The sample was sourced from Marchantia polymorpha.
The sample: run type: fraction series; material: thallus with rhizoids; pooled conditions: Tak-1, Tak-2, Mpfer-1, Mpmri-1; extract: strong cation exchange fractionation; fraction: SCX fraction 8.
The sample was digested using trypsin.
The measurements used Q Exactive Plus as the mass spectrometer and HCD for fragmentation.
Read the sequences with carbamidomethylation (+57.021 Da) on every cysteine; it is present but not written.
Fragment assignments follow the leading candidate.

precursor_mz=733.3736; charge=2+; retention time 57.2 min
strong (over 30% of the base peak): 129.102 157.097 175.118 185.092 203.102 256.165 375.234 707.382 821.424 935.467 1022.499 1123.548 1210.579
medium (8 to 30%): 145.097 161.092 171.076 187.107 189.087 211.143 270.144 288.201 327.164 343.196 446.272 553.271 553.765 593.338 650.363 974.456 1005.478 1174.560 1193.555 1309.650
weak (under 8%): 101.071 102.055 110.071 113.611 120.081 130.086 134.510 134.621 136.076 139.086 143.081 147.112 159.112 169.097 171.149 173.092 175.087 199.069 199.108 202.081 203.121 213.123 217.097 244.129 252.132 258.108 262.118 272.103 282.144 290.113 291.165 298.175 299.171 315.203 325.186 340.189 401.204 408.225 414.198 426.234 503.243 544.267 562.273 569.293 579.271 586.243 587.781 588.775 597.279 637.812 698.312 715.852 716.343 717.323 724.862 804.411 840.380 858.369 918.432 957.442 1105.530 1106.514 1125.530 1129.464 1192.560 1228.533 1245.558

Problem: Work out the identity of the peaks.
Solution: 175.118 (y1 +R) | 288.201 (y2 +I) | 375.234 (y3 +S) | 446.272 (y4 +A) | 593.338 (y5 +F) | 650.363 (y6 +G) | 707.382 (y7 +G) | 821.424 (y8 +N) | 935.467 (y9 +N) | 1022.499 (y10 +S) | 1123.548 (y11 +T) | 562.273 (y11++) | 1210.579 (y12 +S) | 1309.650 (y13 +V) | 157.097 (b2 +GV) | 256.165 (b3 +V) | 343.196 (b4 +S) | 918.432 (y9-NH3) | 1005.478 (y10-NH3) | 503.243 (y10-NH3++) | 1105.530 (y11-H2O) | 1106.514 (y11-NH3) | 553.271 (y11-H2O++) | 553.765 (y11-NH3++) | 1192.560 (y12-H2O) | 1193.555 (y12-NH3) | 597.279 (y12-NH3++) | 139.086 (b2-H2O) | 325.186 (b4-H2O) | 426.234 (b5-H2O) | 129.102 (a2) | 315.203 (a4) | 724.862 (prec-NH3++) | 159.112 (internal VS-CO) | 161.092 (internal ST-CO) | 169.097 (internal VS-H2O) | 171.076 (internal ST-H2O) | 187.107 (internal VS) | 189.087 (internal ST) | 202.081 (internal SN) | 262.118 (internal GGF) | 120.081 (Imm-F)

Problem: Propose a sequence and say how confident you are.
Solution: GVVSTSNNGGFASIR (prob. 99%)

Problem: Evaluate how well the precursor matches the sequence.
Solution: From the calculated m/z, 733.3733, an error of +0.4 ppm follows.

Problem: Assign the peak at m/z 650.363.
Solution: m/z 650.363: y6, the last 6 residues (GFASIR), charge 1+.

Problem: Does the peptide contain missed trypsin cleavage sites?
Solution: Count: 0.

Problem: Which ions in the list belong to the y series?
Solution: y1, y2, y3, y4, y5, y6, y7, y8, y9, y10, y11, y12 and y13.